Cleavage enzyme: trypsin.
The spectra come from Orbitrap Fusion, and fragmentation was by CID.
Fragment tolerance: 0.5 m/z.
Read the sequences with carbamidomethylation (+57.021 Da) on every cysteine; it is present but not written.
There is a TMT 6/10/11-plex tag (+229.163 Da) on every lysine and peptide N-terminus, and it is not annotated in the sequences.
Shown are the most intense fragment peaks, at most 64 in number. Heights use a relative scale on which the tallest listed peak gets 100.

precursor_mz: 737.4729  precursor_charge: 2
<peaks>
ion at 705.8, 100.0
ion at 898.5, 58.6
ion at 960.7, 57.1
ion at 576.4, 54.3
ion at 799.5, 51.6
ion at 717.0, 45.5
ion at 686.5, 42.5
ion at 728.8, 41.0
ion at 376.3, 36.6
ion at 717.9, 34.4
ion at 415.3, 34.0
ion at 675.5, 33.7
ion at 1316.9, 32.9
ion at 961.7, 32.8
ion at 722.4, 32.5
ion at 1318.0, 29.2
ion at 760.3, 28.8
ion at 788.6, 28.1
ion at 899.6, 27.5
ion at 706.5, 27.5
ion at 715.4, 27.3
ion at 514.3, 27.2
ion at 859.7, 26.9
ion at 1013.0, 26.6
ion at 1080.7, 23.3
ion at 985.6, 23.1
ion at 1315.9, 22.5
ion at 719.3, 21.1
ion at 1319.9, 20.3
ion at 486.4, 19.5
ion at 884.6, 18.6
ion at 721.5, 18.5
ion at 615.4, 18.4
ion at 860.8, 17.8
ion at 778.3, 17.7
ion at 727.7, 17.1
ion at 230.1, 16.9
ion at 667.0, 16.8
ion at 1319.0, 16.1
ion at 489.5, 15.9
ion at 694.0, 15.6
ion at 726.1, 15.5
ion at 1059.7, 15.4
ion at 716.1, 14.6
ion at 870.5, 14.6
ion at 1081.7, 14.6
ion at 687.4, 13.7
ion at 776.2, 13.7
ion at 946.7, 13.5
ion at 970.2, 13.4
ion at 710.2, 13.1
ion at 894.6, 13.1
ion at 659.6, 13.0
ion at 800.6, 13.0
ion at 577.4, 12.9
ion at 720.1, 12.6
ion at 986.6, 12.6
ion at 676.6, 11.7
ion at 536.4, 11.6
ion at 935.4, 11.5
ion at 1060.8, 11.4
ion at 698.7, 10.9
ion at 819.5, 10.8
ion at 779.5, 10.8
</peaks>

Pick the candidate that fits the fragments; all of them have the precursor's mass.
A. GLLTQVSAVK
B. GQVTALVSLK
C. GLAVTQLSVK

B fits best.

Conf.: confident, 99%
Annotated peaks: y1 376.3, b2 415.3, a3 486.4, y2 489.5, b3 514.3, y3 576.4, y3 isotope 577.4, b4 615.4, y4 675.5, y4 isotope 676.6, b5 686.5, b5 isotope 687.4, p-H2O++ 728.8, y5 788.6, b6 799.5, b6 isotope 800.6, y6 859.7, y6 isotope 860.8, b7 898.5, b7 isotope 899.6, y7 960.7, y7 isotope 961.7, b8 985.6, b8 isotope 986.6, y8 1059.7, y8 isotope 1060.8, b9-H2O 1080.7